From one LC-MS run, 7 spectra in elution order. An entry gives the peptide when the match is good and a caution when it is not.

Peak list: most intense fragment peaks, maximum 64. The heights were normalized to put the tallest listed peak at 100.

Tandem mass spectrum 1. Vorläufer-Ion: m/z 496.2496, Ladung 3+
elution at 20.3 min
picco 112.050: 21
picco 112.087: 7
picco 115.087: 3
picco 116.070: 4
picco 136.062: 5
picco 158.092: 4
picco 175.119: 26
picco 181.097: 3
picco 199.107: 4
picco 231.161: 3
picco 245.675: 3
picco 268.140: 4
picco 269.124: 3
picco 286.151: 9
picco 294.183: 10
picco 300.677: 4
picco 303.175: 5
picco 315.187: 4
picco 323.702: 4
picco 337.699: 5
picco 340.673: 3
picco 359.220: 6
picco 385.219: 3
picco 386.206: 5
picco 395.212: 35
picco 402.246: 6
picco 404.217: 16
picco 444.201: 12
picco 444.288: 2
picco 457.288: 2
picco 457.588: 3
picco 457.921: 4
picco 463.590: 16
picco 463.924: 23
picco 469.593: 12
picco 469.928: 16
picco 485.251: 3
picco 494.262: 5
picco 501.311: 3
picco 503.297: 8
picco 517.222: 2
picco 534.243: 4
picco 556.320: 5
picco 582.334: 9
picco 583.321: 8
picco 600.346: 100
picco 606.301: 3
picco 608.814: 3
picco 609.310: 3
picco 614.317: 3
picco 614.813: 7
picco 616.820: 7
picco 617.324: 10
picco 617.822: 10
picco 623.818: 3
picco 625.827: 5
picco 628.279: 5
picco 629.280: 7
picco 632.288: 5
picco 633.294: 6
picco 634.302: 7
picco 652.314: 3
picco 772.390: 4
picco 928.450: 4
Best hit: (+304.21)-RGS(+79.97)SDPTVQR - fair; alternatively (+304.21)-RGSS(+79.97)DPTVQR - speculative
The doubt is over which residue is modified.
Peak assignments under the best match:
ion	m/z
imm R-NH3	112.087
y1-NH3	158.092
y1	175.119
internal PT-H2O	181.097
internal PT	199.107
b1^2	231.161
y7^3	268.140
y2-NH3	286.151
b3-H3PO4^2	294.183
y5^2	300.677
y2	303.175
b4-H3PO4^2	337.699
y3-NH3	385.219
b5-H3PO4^2	395.212
y3	402.246
b5^2	444.201
parent-H3PO4^3	463.590
parent-H3PO4^3 M+1	463.924
b7-H3PO4^2	494.262
b2-NH3	501.311
y4	503.297
b7-H2O^2	534.243
y5-H2O	582.334
y5-NH3	583.321
y5	600.346
y9-H3PO4	928.450

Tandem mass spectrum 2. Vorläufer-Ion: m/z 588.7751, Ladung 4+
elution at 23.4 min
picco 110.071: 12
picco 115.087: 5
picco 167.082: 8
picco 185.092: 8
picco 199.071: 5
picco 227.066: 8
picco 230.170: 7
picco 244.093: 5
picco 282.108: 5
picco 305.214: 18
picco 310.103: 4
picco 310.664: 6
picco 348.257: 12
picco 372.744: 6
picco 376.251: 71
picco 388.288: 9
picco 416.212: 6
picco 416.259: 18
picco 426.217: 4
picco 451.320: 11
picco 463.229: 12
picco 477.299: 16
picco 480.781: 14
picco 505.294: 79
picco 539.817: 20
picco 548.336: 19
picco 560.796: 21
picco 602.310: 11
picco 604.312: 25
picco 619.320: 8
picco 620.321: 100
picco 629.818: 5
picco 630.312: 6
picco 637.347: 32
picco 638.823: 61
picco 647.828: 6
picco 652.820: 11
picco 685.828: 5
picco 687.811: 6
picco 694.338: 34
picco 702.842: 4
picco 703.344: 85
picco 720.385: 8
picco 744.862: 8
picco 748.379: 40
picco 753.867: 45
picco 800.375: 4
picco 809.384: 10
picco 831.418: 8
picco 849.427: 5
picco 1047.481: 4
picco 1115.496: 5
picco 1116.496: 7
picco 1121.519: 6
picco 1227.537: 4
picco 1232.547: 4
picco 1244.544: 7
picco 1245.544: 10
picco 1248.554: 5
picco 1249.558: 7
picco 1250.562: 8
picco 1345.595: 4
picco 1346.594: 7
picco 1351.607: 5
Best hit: (+304.21)-AEDQTES(+79.97)SC(+57.02)ESHRK(+304.21) - good; alternatively (+304.21)-AEDQTESS(+79.97)C(+57.02)ESHRK(+304.21) - speculative
The doubt is over which residue is modified.
Peak assignments under the best match:
ion	m/z
imm H	110.071
internal DQ	244.093
whole tag	305.214
a1	348.257
y3^2	372.744
b1	376.251
y4^2	416.259
y1	451.320
a2	477.299
y5^2	480.781
b2	505.294
y6^2	560.796
b3-H2O	602.310
y7^2	604.312
b3	620.321
y8-H3PO4^2	638.823
y8^2	687.811
y9-H3PO4^2	703.344
a4	720.385
b4	748.379
y10-H3PO4^2	753.867
b5-H2O	831.418
b5	849.427

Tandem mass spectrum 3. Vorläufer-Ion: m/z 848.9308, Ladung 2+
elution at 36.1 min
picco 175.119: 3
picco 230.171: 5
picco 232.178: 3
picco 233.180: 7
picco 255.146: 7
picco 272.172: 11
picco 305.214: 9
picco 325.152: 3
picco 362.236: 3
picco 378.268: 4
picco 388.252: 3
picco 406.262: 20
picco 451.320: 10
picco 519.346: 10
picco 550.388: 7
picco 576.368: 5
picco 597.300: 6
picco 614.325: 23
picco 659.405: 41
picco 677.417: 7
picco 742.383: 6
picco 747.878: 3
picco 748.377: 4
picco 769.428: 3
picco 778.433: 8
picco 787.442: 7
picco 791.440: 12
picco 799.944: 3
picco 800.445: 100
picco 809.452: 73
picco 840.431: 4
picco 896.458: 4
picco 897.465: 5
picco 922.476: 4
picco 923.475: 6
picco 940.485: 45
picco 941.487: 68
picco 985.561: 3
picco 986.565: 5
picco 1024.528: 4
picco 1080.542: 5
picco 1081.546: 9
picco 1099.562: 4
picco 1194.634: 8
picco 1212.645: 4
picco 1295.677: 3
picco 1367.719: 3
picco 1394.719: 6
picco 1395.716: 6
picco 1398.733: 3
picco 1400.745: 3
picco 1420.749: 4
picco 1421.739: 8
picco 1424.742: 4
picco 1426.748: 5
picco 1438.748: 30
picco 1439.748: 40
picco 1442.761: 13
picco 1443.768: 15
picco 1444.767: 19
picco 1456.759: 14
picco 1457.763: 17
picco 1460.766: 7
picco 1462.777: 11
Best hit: (+304.21)-TLGT(+79.97)PTQPGSTPR - firm
Peak assignments:
ion	m/z
y1	175.119
y2-NH3	255.146
y2	272.172
whole tag	305.214
a1	378.268
b1	406.262
b2	519.346
b3	576.368
y6-NH3	597.300
y6	614.325
b4-H3PO4	659.405
y7	742.383
parent-H3PO4^2	799.944
y9-H2O	922.476
y9	940.485
b7-H3PO4	985.561
y11-H3PO4	1080.542

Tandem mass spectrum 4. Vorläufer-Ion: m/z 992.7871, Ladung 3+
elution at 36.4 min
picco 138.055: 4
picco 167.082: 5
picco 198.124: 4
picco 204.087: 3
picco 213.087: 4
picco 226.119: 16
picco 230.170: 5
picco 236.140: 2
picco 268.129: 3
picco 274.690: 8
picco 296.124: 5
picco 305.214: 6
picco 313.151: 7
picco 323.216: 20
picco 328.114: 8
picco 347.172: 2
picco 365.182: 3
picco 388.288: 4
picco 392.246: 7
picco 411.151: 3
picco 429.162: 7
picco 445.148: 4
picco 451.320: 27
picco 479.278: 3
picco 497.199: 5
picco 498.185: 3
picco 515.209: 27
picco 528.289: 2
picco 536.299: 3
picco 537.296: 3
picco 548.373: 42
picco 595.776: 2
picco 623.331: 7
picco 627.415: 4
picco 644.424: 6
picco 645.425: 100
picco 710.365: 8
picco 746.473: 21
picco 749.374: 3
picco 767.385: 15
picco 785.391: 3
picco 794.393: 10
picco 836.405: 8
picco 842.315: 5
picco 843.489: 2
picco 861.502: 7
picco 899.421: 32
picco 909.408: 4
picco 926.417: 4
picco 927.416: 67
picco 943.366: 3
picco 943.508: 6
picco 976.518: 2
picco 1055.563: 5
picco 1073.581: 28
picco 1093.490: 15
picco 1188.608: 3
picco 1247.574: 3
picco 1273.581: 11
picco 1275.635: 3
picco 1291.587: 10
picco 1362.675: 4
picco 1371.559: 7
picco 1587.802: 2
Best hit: (+304.21)-SSGSSGC(+57.02)PS(+79.97)PTPQSSDPDDTPPK(+304.21) - firm
Peak assignments:
ion	m/z
internal PQ-CO	198.124
internal DP	213.087
internal PQ	226.119
y2^2	274.690
whole tag	305.214
internal PQS	313.151
y3^2	323.216
internal DPD	328.114
b1	392.246
internal PDDT	429.162
y1	451.320
b2	479.278
internal PQSSD	515.209
y7-H2O^2	528.289
b3	536.299
y7^2	537.296
y2	548.373
b4	623.331
y3-H2O	627.415
y3	645.425
b5	710.365
y4	746.473
b6-H2O	749.374
b6	767.385
y12-H2O^2	785.391
y12^2	794.393
y13-NH3^2	836.405
y5-H2O	843.489
y5	861.502
a7	899.421
b7-H2O	909.408
b7	927.416
y6	976.518
y7-H2O	1055.563
y7	1073.581
b9-H3PO4	1093.490
y8	1188.608
y9	1275.635
b11-H3PO4	1291.587
y10	1362.675
b11-H2O	1371.559

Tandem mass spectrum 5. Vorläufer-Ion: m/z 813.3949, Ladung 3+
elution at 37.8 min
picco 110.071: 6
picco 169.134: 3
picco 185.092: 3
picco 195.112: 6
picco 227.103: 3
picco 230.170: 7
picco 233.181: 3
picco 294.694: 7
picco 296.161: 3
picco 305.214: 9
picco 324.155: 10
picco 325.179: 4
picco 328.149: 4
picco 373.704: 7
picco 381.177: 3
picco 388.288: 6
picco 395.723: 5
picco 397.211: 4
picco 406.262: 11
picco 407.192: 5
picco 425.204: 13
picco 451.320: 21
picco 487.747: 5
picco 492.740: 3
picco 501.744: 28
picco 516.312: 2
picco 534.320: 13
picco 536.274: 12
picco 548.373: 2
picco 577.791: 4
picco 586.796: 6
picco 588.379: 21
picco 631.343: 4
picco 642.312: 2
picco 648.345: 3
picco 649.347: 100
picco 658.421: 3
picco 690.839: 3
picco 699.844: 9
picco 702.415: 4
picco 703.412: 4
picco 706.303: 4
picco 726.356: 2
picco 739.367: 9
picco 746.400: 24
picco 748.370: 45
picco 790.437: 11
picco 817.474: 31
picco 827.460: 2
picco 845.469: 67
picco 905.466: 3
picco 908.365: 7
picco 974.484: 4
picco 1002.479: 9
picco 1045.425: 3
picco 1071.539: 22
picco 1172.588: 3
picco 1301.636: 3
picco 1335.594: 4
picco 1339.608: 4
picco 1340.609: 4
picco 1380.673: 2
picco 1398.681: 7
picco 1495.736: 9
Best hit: (+304.21)-TQDPVPPETPS(+79.97)DSDHK(+304.21) - firm
Peak assignments:
ion	m/z
imm H	110.071
internal PP	195.112
internal PE	227.103
y2^2	294.694
whole tag	305.214
internal PPE	324.155
internal PET	328.149
y4^2	395.723
b1	406.262
internal PPET	425.204
y1	451.320
y6-H3PO4^2	487.747
b2-H2O	516.312
b2	534.320
y7-H3PO4^2	536.274
y8-H3PO4^2	586.796
y2	588.379
b3-H2O	631.343
b3	649.347
y10-H3PO4^2	699.844
y3	703.412
b4	746.400
y11-H3PO4^2	748.370
y4	790.437
a5	817.474
b5-H2O	827.460
b5	845.469
y5	905.466
y6-H3PO4	974.484
y7-H3PO4	1071.539
y8-H3PO4	1172.588
y9-H3PO4	1301.636
y10-H3PO4	1398.681
y11-H3PO4	1495.736

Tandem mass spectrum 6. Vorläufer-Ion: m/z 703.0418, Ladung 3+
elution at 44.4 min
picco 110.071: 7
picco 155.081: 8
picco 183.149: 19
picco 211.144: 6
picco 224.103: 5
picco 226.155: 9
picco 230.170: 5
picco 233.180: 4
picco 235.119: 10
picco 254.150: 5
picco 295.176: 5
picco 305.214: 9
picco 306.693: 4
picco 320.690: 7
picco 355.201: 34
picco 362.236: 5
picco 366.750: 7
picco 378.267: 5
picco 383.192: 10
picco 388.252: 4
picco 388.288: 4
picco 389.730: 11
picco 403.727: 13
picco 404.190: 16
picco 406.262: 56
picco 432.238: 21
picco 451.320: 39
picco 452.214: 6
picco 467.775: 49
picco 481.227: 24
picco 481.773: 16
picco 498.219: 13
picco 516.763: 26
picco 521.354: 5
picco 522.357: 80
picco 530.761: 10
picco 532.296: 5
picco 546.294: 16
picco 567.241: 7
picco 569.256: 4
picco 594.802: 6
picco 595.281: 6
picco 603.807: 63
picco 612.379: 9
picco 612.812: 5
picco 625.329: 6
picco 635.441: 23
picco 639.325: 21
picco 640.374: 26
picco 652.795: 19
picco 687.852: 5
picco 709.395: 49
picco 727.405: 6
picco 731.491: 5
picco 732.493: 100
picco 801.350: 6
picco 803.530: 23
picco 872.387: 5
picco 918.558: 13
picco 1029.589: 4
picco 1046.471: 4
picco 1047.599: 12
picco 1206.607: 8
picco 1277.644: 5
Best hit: (+304.21)-TT(+79.97)RDYEGPAIAPK(+304.21) - fair; alternatively (+304.21)-T(+79.97)TRDYEGPAIAPK(+304.21) - speculative; alternatively (+304.21)-TTRDY(+79.97)EGPAIAPK(+304.21) - speculative
The doubt is over which residue is modified.
Peak assignments under the best match:
ion	m/z
whole tag	305.214
y4^2	366.750
a1	378.267
b1	406.262
y1	451.320
b6-NH3^2	567.241
b8-H3PO4^2	603.807
b9-H3PO4^2	639.325
b8^2	652.795
y4	732.493
y5	803.530
b8-H3PO4	1206.607
b9-H3PO4	1277.644

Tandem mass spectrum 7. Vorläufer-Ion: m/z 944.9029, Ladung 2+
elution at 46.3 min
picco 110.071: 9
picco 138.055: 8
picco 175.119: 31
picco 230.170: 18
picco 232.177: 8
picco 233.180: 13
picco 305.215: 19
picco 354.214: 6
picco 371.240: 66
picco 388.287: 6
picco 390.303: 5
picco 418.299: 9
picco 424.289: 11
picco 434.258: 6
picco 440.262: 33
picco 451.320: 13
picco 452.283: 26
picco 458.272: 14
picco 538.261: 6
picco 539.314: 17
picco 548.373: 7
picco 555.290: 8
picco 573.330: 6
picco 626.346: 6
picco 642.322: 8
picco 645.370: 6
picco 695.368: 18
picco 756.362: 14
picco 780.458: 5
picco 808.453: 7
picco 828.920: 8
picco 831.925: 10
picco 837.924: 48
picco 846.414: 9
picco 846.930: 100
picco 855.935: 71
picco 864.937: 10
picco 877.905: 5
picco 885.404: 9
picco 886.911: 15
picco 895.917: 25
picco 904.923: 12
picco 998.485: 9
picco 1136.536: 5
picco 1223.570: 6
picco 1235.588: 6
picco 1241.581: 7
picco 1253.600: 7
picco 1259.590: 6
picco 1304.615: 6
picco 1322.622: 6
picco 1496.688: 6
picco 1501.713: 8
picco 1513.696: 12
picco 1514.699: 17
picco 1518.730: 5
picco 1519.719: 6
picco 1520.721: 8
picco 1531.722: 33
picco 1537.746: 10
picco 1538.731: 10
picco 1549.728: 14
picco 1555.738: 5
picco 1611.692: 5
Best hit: (+304.21)-FSSS(+79.97)IENSDS(+79.97)PVR - good
Peak assignments:
ion	m/z
y1	175.119
whole tag	305.215
y3-NH3	354.214
y3	371.240
a1	424.289
y4-H3PO4	440.262
b1	452.283
b2	539.314
y5-H3PO4	555.290
b3	626.346
y6-H3PO4	642.322
b4-H3PO4	695.368
y7-H3PO4	756.362
b5-H3PO4	808.453
y8-H3PO4	885.404
parent-H3PO4^2	895.917
y9-H3PO4	998.485
b9-H3PO4	1253.600

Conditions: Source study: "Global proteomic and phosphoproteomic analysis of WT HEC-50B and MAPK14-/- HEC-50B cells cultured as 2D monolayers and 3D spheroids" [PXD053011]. The sample was sourced from Homo sapiens. Conditions of this sample: strain: HEC-50B; material: cells; time: 12 days culture; extract: phosphopeptides (Fe-NTA enrichment); mixed conditions: wild type and MAPK14 knockout, 2D monolayer and 3D spheroid; fraction: 4. The digesting enzyme was trypsin. How were the spectra acquired? On Orbitrap Exploris 480, using HCD.